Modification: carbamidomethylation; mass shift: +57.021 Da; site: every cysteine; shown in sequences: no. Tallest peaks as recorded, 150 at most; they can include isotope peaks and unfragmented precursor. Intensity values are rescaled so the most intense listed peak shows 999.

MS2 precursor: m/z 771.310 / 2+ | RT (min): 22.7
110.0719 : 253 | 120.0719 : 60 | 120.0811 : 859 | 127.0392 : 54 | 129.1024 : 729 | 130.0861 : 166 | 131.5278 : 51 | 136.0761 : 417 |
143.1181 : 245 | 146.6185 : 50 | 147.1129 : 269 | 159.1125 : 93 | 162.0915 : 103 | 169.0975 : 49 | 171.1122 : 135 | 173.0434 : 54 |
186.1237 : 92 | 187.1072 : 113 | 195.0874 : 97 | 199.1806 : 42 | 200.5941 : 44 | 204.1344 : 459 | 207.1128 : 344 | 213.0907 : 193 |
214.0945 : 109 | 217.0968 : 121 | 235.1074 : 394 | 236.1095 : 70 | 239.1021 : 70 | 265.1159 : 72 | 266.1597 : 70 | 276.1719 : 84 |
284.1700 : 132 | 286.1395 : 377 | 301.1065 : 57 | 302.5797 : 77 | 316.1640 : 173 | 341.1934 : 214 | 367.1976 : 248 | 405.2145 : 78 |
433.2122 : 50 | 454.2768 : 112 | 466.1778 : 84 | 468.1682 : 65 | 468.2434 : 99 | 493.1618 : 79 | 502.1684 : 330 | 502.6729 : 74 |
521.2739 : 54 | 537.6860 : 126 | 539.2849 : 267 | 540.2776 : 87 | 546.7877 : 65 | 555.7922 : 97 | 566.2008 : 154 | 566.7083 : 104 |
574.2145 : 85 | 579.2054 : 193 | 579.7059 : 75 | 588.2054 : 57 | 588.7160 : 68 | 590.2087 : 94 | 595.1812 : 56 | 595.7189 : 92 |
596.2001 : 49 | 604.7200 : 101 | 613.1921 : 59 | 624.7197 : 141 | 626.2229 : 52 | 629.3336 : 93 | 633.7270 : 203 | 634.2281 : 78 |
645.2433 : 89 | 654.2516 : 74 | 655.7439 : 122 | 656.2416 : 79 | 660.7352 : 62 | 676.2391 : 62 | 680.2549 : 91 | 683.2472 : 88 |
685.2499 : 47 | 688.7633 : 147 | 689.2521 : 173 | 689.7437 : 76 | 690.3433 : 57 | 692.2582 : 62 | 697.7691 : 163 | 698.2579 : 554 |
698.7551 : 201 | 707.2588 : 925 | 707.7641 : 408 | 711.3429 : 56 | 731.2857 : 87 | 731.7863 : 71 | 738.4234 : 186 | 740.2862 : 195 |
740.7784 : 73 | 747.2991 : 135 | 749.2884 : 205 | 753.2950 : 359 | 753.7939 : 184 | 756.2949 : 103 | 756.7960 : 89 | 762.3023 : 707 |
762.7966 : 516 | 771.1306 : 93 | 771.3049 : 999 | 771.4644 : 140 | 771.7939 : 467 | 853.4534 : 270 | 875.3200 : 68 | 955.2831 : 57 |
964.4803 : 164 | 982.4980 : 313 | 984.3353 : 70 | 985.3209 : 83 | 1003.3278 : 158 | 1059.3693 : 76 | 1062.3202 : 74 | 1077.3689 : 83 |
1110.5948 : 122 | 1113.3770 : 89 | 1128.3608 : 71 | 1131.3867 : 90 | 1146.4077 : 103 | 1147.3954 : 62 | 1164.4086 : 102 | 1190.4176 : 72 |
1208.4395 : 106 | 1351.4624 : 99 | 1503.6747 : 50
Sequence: FSVSGEGEGDATYGK plus a potassium ion in place of a proton (+37.956 Da), site not determined
Conf.: 0.90
Protein's organism: Aequorea victoria
Observed mass: 1540.605 Da
Annotation: 120.08 -> imm. F, 129.10 -> y1-H2O, 130.09 -> y1-NH3, 136.08 -> imm. Y, 147.11 -> y1, 186.12 -> y2-H2O, 187.11 -> y2-NH3, 204.13 -> y2, 207.11 -> a2, 217.10 -> b2-H2O, 235.11 -> b2, 236.11 -> b2 13C, 316.16 -> b3-H2O, 367.20 -> y3, 468.17 -> y9²⁺, 468.24 -> y4, 521.27 -> y5-H2O, 539.28 -> y5, 595.72 -> y12-H2O²⁺, 596.20 -> y12-NH3²⁺, 604.72 -> y12²⁺, 645.24 -> y13-H2O²⁺, 654.25 -> y13²⁺, 688.76 -> y14-H2O²⁺, 689.25 -> y14-NH3²⁺, 692.26 -> y6, 697.77 -> y14²⁺, 731.29 -> y7-H2O, 749.29 -> y7, 762.30 -> prec-H2O²⁺, 771.30 -> prec²⁺, 985.32 -> b10-H2O, 1003.33 -> b10, 1190.42 -> y12-H2O, 1208.44 -> y12

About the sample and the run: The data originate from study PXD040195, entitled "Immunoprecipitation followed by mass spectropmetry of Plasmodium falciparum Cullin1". Source organism: Plasmodium falciparum 3D7. Recorded for this sample: material: parasite lysate (asexual erythrocytic stages); genotype: GFP-expressing control; treatment: GFP-Trap immunoprecipitation; time: asynchronous culture; medium: RPMI 1640-albumax with human erythrocytes; extract: GFP-Trap eluate, in-gel tryptic digest. Digestion: trypsin. Instrument and fragmentation method: Q Exactive HF, HCD.